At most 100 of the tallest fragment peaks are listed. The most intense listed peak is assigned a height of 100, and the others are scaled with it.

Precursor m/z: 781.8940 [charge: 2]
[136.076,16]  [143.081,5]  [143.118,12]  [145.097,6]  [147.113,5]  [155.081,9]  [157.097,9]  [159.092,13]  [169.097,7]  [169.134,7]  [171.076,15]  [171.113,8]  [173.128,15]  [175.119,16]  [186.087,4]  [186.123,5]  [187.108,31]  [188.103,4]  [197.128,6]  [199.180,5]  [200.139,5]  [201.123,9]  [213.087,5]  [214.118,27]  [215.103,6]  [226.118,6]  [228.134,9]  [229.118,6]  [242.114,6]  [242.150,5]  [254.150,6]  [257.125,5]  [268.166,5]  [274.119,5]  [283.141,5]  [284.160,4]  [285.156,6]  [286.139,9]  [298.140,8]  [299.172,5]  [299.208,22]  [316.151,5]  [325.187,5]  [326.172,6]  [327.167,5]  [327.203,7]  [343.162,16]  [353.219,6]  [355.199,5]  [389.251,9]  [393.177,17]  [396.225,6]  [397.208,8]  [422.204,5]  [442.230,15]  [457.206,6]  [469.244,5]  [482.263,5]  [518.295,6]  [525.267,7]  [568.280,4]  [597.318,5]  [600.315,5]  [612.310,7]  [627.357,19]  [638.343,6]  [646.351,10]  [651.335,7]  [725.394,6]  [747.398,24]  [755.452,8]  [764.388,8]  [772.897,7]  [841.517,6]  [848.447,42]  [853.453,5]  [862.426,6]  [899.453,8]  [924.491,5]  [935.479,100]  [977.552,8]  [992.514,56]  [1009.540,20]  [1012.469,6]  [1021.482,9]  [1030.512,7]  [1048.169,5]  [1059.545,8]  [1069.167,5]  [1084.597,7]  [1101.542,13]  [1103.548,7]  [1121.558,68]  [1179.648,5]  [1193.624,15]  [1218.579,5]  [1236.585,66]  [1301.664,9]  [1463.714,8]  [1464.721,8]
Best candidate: VGGLDWSTTQETLR
Confidence: very high
PTMs: none
Calculated mass: 1561.7736 Da
Precursor mass error: -0.1 ppm
Cleavages seen: 12 of 13
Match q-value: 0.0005
Cleavage: one end was not made by the enzyme
Order not fixed by the main ion series: T12-L13
Annotation: [(935.48, "y8"), (1121.56, "y9"), (1236.59, "y10"), (848.45, "y7"), (214.12, "b3"), (747.40, "y6"), (299.21, "a4"), (343.16, "GGLD internal"), (175.12, "y1"), (442.23, "b5"), (159.09, "imm. W"), (646.35, "y5"), (228.13, "GGL internal"), (157.10, "b2"), (286.14, "GLD internal"), (389.25, "y3"), (1464.72, "y13 isotope"), (1463.71, "y13"), (327.20, "b4"), (1103.55, "y9-H2O"), (518.30, "y4"), (1218.58, "y10-H2O"), (186.12, "a3")]

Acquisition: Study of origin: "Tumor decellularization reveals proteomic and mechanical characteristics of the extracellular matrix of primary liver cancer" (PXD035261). Origin (species): Homo sapiens. Protein digestion was performed with trypsin. Fragment spectra were generated by HCD and measured on Orbitrap Fusion Lumos.